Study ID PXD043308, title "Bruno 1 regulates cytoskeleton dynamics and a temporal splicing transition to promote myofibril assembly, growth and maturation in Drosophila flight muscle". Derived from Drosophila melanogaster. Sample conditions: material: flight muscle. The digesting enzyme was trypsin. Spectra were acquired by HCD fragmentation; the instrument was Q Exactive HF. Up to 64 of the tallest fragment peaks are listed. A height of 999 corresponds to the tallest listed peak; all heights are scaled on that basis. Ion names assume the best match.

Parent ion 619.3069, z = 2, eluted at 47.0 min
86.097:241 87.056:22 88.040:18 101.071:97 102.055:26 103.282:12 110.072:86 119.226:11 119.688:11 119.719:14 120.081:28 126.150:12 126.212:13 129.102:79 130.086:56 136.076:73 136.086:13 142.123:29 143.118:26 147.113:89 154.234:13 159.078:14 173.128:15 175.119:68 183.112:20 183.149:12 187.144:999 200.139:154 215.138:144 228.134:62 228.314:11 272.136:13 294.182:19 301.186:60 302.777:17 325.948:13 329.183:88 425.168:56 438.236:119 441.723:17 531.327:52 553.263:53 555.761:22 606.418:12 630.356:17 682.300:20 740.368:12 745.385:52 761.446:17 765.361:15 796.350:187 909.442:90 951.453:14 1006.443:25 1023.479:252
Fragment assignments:
y1 +K 147.11
y2 +F 294.18
y4 +GS 438.24
y5 +D 553.26
y6 +E 682.30
y7 +N 796.35
y8 +I 909.44
y9 +N 1023.48
b2 +TI 215.14
b3 +N 329.18
y1-H2O 129.10
y1-NH3 130.09
y9-NH3 1006.44
a2 187.14
a3 301.19
internal IN-CO 200.14
internal IN 228.13
immonium L/I 86.10
immonium N 87.06
immonium D 88.04
immonium E 102.06
immonium F 120.08
Proposed peptide: TININEDGSFK
Probability: 99%
Modified residues: none | Chemical formula: C53H84N14O20 | Cleavage: one end was not made by the enzyme